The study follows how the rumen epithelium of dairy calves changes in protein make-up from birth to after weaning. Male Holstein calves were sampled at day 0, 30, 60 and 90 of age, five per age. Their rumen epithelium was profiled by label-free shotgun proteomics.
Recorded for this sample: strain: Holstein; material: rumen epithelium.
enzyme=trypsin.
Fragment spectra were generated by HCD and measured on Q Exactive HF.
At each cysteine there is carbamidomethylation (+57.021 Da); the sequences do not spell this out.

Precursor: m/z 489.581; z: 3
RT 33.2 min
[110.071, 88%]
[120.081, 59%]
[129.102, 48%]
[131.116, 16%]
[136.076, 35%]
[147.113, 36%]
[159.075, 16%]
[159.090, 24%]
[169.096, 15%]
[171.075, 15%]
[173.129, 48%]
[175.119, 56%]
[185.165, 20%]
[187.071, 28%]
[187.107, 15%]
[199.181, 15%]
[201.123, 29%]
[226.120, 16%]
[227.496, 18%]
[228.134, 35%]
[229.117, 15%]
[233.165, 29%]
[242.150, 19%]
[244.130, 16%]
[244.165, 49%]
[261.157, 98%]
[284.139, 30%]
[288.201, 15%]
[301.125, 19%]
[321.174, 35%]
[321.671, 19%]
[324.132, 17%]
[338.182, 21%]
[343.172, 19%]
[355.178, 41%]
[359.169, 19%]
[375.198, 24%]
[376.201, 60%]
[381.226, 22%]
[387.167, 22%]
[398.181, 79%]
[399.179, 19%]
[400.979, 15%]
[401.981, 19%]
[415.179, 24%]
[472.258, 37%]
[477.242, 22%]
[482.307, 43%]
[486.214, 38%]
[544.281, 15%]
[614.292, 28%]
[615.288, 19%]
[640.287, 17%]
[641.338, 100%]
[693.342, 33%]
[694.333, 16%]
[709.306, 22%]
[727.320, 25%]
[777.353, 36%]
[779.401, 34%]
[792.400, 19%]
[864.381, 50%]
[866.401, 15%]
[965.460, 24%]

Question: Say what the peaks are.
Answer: y1 +K (147.113), y2 +P (244.165), y3 +H (381.226), y4 +Y (544.281), y5 +P (641.338), y5²⁺ (321.174), b2 +AP (169.096), b3 +W (355.178), b4 +M (486.214), b6 +PG (640.287), b7 +S (727.320), y1-H2O (129.102), b7-H2O (709.306), GSV-H2O internal (226.120), GSV internal (244.130), PYH internal (398.181), PWM internal (415.179), immonium H (110.071), immonium Y (136.076), immonium W (159.090)

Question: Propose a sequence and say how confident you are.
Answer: APWMPGSVPYHPK (prob. 98%)

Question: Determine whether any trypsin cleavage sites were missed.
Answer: Zero missed sites.